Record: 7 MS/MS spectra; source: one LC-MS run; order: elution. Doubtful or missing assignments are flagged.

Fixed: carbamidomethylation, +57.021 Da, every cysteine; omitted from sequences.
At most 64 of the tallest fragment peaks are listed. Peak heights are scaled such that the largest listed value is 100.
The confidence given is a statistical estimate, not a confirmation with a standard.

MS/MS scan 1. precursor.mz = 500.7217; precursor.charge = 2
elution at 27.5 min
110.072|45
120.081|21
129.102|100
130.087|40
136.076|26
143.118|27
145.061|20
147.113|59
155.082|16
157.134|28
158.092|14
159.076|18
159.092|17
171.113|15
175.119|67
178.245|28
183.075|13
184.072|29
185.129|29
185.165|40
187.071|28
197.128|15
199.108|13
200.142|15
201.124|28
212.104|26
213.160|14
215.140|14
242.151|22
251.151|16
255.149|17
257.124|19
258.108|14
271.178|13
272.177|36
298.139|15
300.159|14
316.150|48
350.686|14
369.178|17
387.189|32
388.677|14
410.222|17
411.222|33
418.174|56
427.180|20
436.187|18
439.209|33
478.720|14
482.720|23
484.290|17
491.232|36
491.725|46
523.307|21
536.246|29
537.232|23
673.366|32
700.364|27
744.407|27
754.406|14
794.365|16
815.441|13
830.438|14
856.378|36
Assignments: 418.174 y4 | 110.072 H immonium | 856.378 y8 | 184.072 b3-H2O | 145.061 b2 | 794.365 b8 | 388.677 b8-H2O(2+)
Call: GSGMIHPNMG (50%)
Precursor neutral mass: 999.429 Da

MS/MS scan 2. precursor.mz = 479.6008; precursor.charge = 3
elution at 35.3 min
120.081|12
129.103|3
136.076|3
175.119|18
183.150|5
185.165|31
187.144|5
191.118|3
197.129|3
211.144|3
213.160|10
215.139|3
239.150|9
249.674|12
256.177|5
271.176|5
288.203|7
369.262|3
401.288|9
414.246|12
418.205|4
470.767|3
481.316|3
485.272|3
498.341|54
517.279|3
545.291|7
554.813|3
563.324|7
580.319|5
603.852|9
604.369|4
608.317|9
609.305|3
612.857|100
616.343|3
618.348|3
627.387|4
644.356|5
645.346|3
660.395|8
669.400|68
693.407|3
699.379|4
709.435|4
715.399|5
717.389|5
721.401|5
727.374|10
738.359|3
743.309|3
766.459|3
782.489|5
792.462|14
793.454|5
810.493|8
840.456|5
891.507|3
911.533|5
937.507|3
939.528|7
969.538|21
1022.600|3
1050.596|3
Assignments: 175.119 y1 | 414.246 y4 | 608.317 b6 | 545.291 y5 | 644.356 y6 | 580.319 a6 | 715.399 y7 | 721.401 b7 | 693.407 a7 | 891.507 b9
Call: RPAPGELAVMPAAR via the M+1 peak (90%)
Precursor neutral mass: 1435.781 Da (M+1 peak)

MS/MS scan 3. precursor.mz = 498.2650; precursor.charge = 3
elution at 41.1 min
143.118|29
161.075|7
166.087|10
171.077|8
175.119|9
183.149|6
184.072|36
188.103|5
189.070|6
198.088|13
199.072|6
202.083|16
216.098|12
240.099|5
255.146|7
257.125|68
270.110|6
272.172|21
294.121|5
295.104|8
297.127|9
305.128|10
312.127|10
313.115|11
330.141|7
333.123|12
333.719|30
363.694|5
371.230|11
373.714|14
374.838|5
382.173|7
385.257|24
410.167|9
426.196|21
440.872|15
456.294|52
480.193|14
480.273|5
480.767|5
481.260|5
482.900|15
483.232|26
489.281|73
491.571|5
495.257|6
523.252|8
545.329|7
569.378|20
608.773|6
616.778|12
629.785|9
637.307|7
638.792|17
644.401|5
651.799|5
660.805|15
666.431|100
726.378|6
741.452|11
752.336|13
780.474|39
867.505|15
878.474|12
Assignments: 483.232 b4 | 752.336 b7 | 371.230 y7(2+) | 741.452 y7 | 637.307 b6 | 545.329 y5 | 644.401 y6
Call: NRPDPGDPVDVLAK (75%)
Precursor neutral mass: 1491.773 Da

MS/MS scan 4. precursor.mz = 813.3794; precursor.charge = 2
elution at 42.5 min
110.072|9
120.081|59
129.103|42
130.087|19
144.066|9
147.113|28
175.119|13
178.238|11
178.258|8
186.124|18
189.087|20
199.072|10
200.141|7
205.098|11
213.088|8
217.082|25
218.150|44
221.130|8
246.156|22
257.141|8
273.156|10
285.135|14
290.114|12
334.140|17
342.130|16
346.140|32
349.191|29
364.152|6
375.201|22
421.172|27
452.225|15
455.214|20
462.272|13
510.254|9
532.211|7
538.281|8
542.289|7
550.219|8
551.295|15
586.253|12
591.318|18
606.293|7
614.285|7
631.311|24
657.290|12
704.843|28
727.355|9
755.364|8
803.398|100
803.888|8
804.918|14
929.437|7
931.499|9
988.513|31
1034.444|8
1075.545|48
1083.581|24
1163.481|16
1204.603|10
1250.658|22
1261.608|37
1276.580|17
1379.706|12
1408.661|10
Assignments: 803.398 y7 | 120.081 F immonium | 1075.545 y10 | 218.150 y2 | 129.103 y1-H2O | 1261.608 y12 | 346.140 b3-H2O | 988.513 y9 | 349.191 y3 | 147.113 y1 | 704.843 y13(2+) | 421.172 b4 | 217.082 b2 | 631.311 y12(2+) | 455.214 int PDEL | 189.087 a2 | 130.087 y1-NH3 | 186.124 int GK | 591.318 y5 | 1276.580 b12 | 334.140 int FGE | 1163.481 b11 | 342.130 int PDE | 462.272 y4 | 586.253 int PDELM | 657.290 int PDELMA | 205.098 int FG | 1204.603 y11 | 273.156 int SGK | 199.072 b2-H2O | 931.499 y8 | 755.364 y14(2+) | 213.088 int PD | 538.281 y10(2+) | 1034.444 b10 | 550.219 b5 | 200.141 y2-H2O | 532.211 b5-H2O | 364.152 b3
Call: DTFGESGKPDELMAK via the M+1 peak (99%)
Precursor neutral mass: 1624.744 Da (M+1 peak)

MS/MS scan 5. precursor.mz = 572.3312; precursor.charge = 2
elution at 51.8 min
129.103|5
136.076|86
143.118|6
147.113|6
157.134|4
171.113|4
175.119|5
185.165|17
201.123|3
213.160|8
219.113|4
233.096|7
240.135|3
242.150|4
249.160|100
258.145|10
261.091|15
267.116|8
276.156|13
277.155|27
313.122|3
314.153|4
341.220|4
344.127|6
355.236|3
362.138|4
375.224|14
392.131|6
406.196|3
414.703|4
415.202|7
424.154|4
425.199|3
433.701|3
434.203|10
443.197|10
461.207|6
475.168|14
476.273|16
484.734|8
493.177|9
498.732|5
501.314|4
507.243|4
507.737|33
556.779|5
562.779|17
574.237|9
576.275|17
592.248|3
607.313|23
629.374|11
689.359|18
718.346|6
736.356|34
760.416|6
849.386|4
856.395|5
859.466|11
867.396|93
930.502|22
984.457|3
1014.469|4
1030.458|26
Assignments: 930.502 y10 | 689.359 y7 | 576.275 y6 | 185.165 a2 | 859.466 y9 | 213.160 b2 | 175.119 y1 | 341.220 b4
Call: LVAGILGTGEGR via the M+1 peak (85%)
Precursor neutral mass: 1142.648 Da (M+1 peak)

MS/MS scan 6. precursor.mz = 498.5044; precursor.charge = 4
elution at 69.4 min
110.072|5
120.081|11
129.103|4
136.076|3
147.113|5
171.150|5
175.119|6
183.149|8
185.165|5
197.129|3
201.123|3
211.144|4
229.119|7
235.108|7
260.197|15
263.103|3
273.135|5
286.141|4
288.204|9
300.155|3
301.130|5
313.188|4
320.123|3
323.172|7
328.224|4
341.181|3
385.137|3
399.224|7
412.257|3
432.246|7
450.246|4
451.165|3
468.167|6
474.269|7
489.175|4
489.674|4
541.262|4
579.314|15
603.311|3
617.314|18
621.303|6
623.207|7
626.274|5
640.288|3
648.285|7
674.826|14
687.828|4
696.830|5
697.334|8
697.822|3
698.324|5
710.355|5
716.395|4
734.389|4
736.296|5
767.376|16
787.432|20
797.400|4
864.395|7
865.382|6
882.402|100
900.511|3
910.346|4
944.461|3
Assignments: 120.081 F immonium | 288.204 y2 | 697.334 b6 | 474.269 y4 | 175.119 y1 | 301.130 b2 | 110.072 H immonium | 273.135 a2 | 541.262 y9(2+) | 797.400 y7 | 136.076 Y immonium | 944.461 y8
Call: HYPDLAVLHFDAHADLR via the M+1 peak (90%)
Precursor neutral mass: 1989.988 Da (M+1 peak)

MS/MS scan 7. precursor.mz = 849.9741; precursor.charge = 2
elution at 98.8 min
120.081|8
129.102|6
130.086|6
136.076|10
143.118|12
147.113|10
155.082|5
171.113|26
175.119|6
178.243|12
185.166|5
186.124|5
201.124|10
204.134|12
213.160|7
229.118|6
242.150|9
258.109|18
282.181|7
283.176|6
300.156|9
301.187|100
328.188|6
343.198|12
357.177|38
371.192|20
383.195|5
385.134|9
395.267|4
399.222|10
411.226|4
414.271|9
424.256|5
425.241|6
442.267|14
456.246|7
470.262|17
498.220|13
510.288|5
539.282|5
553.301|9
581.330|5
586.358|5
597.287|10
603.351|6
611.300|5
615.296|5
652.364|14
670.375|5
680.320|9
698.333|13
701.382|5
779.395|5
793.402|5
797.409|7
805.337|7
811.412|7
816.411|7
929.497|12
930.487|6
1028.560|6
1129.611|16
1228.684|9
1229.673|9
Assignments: 301.187 y3 | 357.177 b4 | 171.113 b2 | 371.192 int AADI | 258.109 int AAD | 470.262 b5 | 1129.611 y11 | 442.267 a5 | 652.364 b7-H2O | 143.118 a2 | 929.497 y9 | 204.134 y2 | 147.113 y1 | 399.222 int ADIV | 201.124 int VT | 300.156 int ADI | 242.150 b3 | 414.271 y4 | 1228.684 y12 | 816.411 y8 | 456.246 y9-H2O(2+) | 213.160 int IV | 283.176 y3-H2O | 328.188 int DIV | 1028.560 y10 | 129.102 y1-H2O | 229.118 int DI | 130.086 y1-NH3 | 701.382 y7 | 186.124 y2-H2O | 586.358 y6 | 185.166 int IV-CO | 670.375 b7 | 155.082 int PG
Call: VAADIVTVIDDATIPGK via the M+1 peak (99%)
Precursor neutral mass: 1697.934 Da (M+1 peak)

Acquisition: Material from Moorella thermoacetica ATCC 39073 was analysed. Conditions of this sample: strain: ATCC 39073. The protein sample was treated with trypsin for digestion. Instrument: Orbitrap Fusion Lumos; fragmentation: HCD.